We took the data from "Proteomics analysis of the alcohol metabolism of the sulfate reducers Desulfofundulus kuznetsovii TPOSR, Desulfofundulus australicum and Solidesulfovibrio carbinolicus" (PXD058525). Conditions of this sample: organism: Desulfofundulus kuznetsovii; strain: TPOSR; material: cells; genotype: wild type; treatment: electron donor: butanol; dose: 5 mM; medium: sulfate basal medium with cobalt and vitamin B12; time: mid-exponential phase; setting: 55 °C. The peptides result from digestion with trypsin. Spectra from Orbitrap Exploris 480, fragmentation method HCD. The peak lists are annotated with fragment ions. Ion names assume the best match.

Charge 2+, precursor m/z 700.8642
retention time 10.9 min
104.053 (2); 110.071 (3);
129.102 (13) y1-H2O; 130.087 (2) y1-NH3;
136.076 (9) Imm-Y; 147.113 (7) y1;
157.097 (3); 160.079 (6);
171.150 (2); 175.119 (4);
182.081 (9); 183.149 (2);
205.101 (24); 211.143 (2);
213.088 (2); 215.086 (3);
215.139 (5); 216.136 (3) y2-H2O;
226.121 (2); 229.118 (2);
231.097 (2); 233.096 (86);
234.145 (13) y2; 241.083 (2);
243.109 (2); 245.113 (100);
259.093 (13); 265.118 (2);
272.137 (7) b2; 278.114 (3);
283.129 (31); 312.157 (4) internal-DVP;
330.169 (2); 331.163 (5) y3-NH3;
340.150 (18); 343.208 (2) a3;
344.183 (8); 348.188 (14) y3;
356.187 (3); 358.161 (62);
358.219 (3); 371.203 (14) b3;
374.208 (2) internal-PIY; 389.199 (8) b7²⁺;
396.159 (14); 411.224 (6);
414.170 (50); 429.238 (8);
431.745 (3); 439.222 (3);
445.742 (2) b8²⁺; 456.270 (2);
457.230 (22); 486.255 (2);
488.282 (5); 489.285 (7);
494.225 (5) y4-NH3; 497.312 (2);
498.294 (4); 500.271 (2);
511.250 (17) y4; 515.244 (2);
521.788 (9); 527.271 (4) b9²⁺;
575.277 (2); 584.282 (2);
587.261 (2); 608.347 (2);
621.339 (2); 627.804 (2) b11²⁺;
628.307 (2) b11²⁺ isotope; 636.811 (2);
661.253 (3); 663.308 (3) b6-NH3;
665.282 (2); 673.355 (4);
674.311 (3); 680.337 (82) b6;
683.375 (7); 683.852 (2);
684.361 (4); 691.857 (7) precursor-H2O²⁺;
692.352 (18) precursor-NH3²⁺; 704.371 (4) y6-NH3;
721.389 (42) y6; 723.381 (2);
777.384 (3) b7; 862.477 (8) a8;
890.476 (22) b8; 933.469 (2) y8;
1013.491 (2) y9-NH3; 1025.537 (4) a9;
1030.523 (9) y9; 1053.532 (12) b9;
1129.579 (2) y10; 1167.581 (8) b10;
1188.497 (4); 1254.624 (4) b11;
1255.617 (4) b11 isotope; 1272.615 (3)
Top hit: RDVPPDPIYNSK - secure
Elemental formula: C62H97N17O20
Precursor mass error: +3.0 ppm
Explained intensity: 38%
Cleavages seen: 9 of 11
Observed mass: 1399.714 Da